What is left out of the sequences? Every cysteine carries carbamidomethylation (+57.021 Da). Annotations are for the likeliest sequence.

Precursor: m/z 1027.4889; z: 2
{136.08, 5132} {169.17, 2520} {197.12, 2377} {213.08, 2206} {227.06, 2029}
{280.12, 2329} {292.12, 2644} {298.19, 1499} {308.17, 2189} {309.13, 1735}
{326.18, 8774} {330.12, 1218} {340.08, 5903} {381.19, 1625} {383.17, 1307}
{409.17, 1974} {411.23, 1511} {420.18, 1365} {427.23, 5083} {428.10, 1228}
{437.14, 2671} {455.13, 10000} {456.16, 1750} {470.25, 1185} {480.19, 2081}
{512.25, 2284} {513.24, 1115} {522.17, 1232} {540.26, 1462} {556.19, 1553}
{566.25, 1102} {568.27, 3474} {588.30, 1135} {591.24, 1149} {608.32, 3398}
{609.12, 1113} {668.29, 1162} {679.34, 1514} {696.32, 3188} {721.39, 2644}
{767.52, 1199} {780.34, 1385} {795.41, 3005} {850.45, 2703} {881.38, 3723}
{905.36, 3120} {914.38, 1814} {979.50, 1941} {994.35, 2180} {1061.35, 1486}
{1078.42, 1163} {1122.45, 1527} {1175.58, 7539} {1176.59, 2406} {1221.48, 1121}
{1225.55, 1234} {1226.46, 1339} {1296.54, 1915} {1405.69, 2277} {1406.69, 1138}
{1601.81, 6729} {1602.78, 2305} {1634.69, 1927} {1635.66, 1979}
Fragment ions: Y immonium (136.08), y5-NH3 (608.32), b15++ (905.36), b3 (292.12), y4 (512.25), y13 isotope (1635.66), y13 (1634.69), y7 (914.38), b10-H2O (1122.45), y8 (1061.35), b4 (420.18), y5-NH3 isotope (609.12)
Candidate sequences: {"AGYQPELAYFECLHEVK": 0.90}
PTMs: only the fixed ones
Elemental formula: C94H136N22O28S
Calculated mass: 2052.9615 Da
Error: +0.8 ppm
Cleavages seen: 6 of 16
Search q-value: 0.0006
Protein match: Ketol-acid reductoisomerase (NADP(+)) (ilvC, Q10WP7)
Measured neutral mass: 2052.963 Da

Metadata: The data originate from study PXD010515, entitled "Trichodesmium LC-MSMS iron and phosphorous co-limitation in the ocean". Taxon: Trichodesmium erythraeum IMS101. Enzyme used for proteolysis: trypsin. MS used: Orbitrap Fusion. Fragment masses are of low resolution, good to about 0.5 m/z.